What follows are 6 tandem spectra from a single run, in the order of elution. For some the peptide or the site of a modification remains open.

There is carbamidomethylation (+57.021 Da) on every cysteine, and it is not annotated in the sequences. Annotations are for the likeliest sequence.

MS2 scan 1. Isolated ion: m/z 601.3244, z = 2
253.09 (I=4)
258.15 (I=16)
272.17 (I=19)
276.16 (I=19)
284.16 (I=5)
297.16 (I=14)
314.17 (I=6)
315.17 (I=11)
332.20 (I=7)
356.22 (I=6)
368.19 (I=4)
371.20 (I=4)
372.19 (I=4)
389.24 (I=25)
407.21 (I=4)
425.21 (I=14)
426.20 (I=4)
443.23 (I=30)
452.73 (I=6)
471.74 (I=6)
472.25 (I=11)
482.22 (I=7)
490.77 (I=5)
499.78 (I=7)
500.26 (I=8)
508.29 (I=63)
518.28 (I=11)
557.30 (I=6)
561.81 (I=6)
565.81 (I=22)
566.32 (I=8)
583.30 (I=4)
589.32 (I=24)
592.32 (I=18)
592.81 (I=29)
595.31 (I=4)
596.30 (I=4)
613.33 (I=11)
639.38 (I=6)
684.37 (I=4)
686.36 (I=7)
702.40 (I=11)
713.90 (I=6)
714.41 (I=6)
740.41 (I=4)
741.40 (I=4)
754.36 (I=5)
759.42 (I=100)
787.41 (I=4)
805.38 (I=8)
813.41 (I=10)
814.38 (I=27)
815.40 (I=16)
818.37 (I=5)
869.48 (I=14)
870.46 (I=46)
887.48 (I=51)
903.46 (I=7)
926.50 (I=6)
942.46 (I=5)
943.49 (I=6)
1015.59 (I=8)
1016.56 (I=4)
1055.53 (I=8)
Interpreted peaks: -
Likeliest peptide: unidentified
Measured neutral mass: 1200.634 Da

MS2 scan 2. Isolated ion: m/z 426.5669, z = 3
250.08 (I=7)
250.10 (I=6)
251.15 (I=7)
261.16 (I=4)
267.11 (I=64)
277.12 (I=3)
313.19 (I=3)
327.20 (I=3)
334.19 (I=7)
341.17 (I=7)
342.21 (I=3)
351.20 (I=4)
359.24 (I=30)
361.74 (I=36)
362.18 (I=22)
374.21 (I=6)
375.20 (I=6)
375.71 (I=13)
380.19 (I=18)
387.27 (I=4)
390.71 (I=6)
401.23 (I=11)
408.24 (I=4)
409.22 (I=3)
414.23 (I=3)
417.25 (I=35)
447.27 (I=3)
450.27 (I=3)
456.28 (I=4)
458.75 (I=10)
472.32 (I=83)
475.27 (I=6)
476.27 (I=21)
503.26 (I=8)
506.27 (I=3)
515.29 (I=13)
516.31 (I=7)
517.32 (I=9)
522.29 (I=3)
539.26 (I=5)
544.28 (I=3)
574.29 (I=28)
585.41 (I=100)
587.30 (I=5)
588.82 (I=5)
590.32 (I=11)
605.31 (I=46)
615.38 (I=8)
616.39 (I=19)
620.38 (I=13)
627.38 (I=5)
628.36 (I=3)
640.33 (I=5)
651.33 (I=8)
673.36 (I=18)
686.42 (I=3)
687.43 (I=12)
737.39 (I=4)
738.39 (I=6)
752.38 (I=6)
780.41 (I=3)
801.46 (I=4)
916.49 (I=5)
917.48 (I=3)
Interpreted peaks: y3 = 374.21, y4 = 503.26, y5 = 574.29, y6 = 673.36, y7 = 801.46, y7 2+ = 401.23, y8 = 916.49, y8 2+ = 458.75, y9 2+ = 515.29, y10 2+ = 588.82
Likeliest peptide: TFIDKVAEAQR
Est. probability: 0.90
Not ruled out: nothing close
Chemical formula: C56H92N16O18
Monoisotopic mass: 1276.6776 Da
Explained intensity: 13%
Backbone bonds with an ion: 8 of 10
Measured neutral mass: 1276.679 Da
Probably mixed in: EHILLAR, 2+, precursor 426.26. Ions: b2 = 267.11, y3 = 359.24, b3 = 380.19, y4 = 472.32, y5 = 585.41

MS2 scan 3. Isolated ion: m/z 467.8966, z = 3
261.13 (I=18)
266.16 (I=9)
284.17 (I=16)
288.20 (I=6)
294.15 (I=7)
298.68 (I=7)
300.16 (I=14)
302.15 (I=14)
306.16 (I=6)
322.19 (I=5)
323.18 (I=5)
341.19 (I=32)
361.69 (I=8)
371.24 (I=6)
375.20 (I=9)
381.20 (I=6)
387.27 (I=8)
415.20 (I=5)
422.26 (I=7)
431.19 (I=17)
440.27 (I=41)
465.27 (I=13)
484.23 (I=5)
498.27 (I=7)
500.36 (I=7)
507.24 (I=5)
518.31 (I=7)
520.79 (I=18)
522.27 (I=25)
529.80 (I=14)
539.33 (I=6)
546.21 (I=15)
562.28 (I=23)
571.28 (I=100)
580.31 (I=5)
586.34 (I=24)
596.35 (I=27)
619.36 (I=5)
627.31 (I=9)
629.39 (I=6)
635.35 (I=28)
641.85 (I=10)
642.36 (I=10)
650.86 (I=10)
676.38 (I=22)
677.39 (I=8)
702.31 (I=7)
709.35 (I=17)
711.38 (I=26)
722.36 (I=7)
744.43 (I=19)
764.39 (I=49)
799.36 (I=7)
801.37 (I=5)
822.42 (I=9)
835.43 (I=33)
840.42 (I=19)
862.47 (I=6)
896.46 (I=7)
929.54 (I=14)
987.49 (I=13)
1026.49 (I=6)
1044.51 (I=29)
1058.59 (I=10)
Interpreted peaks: -
Likeliest peptide: no peptide assigned
Measured neutral mass: 1400.668 Da
A peptide near this m/z would explain some peaks: VEIEGKDEIVLR, 3+, precursor 467.26. Ions: y2 = 288.20, y3 = 387.27, y5 = 629.39, y6 = 744.43, y8 = 929.54, y9 = 1058.59

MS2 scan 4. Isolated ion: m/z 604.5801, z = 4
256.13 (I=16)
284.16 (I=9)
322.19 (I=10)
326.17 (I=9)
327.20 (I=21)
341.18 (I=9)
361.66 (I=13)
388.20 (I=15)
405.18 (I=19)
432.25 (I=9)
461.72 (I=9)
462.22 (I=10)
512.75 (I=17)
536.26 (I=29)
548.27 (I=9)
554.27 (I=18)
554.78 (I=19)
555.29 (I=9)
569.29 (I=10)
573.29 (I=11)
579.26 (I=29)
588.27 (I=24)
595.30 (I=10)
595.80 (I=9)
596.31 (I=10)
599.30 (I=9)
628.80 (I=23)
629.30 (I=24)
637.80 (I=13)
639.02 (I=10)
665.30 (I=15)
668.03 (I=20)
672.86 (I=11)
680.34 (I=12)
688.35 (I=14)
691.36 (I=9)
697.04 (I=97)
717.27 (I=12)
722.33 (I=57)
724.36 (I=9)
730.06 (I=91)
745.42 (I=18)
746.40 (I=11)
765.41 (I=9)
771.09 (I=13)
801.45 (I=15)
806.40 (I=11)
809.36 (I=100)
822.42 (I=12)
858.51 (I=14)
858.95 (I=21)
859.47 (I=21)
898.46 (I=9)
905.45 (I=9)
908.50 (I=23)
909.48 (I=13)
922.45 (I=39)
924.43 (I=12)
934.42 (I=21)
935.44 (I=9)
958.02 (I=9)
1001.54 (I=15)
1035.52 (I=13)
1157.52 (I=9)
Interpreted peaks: -
Likeliest peptide: no peptide assigned
Measured neutral mass: 2414.291 Da

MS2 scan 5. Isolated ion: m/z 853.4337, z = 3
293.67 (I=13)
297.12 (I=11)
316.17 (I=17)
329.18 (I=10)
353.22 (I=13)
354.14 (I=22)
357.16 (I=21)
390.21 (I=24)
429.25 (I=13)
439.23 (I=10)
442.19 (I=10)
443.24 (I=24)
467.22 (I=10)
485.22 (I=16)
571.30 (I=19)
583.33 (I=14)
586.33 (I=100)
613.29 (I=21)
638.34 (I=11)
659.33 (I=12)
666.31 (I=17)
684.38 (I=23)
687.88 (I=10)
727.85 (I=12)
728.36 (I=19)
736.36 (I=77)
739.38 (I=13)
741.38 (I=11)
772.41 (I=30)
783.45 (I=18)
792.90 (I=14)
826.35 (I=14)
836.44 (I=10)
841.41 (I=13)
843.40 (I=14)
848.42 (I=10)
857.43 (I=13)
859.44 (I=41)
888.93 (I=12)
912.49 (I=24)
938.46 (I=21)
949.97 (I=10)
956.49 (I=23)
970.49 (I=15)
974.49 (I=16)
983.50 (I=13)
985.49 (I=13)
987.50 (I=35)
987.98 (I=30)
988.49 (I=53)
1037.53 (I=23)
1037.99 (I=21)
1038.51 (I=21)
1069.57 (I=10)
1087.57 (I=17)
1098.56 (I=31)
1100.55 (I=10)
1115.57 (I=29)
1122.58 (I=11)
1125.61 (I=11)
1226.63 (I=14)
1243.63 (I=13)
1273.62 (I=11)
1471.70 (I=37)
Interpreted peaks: y3 = 390.21, y5 = 586.33, y5 2+ = 293.67, y6 = 772.41, y7 = 859.44, y8 = 987.50, y9 = 1115.57, y10 = 1243.63, y12 = 1471.70, y12 2+ = 736.36, y13 2+ = 792.90, b6 = 659.33, b9 = 974.49, b10 = 1087.57, y8-NH3 = 970.49, y12-NH3 2+ = 727.85, b9-H2O = 956.49, b10-H2O = 1069.57, int(PFA) = 316.17, int(PMQ) = 357.16, int(PFAI) = 429.25, y12-NH3 2+ M+1 = 728.36
Likeliest peptide: ISIEDTPFAIPMQQQSWPVSQR
Est. probability: 0.90
Not ruled out: nothing close
Chemical formula: C114H176N30O35S
Monoisotopic mass: 2557.2635 Da
Explained intensity: 46%
Backbone bonds with an ion: 10 of 21
Measured neutral mass: 2557.279 Da
Probably mixed in: GLTVTFPSEQVTAQWEVLQGGGPR, 3+, precursor 853.10. Ions: y5 = 443.24, y6 = 571.30, y7 = 684.38, y8 = 783.45, y9 = 912.49, y11 = 1226.63

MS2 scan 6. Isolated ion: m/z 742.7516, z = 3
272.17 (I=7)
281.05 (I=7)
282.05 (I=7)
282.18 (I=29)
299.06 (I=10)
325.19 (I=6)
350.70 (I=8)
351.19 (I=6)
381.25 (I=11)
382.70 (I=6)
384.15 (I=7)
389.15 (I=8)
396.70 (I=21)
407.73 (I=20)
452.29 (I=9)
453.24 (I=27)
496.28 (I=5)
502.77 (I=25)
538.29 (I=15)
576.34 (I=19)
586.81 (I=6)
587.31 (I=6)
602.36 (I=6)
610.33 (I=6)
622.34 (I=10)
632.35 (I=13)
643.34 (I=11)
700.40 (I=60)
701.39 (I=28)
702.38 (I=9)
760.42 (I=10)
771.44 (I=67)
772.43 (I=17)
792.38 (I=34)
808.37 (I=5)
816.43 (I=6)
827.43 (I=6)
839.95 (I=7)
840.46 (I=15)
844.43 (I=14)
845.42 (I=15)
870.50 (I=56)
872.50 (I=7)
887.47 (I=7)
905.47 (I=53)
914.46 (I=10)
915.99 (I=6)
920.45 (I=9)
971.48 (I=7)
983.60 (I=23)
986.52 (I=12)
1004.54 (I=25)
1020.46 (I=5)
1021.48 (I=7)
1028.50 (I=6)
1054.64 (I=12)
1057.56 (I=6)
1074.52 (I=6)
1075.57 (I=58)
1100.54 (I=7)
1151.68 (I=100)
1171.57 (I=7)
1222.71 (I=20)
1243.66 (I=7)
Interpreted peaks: y6 = 700.40, y6 2+ = 350.70, y7 = 771.44, y8 = 870.50, y9 = 983.60, y10 = 1054.64, y11 = 1151.68, y11 2+ = 576.34, y12 = 1222.71, b7 = 632.35, b8 = 792.38, b8 2+ = 396.70, b9 = 905.47, b9 2+ = 453.24, b10 = 1004.54, b10 2+ = 502.77, b11 = 1075.57, b11 2+ = 538.29, b12 2+ = 586.81, b13 = 1243.66, b13 2+ = 622.34, b9-H2O = 887.47, b10-H2O = 986.52, b11-H2O = 1057.56, int(PAL) = 282.18, int(PAVG) = 325.19, int(LVAP) = 381.25, int(PALVA) = 452.29, b12 2+ M+1 = 587.31
Likeliest peptide: HPAVGGLCLVAPALVAPEVLSR
Est. probability: 0.90
Not ruled out: nothing close
Chemical formula: C100H168N28O27S
Monoisotopic mass: 2225.2354 Da
Explained intensity: 70%
Backbone bonds with an ion: 10 of 21
Measured neutral mass: 2225.233 Da

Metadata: Derived from Myxococcus xanthus. The study asks how the diguanylate cyclase DmxA is recruited to the cell division site in Myxococcus xanthus and how its cytokinesis-timed c-di-GMP burst yields phenotypically similar daughter cells. Proximity labelling with miniTurbo-tagged baits (DmxA, FtsK) versus an sfGFP-miniTurbo control was used in cephalexin-treated cells to find divisome partners. Conditions of this sample: material: cells; treatment: biotin 100 µM and cephalexin 35 µg/ml; time: 4 h; medium: 1% CTT liquid medium; extract: streptavidin enrichment of biotinylated proteins, on-bead tryptic digest. Peptides were generated by digestion with trypsin. Fragmentation by HCD; spectra measured on Orbitrap Exploris 480.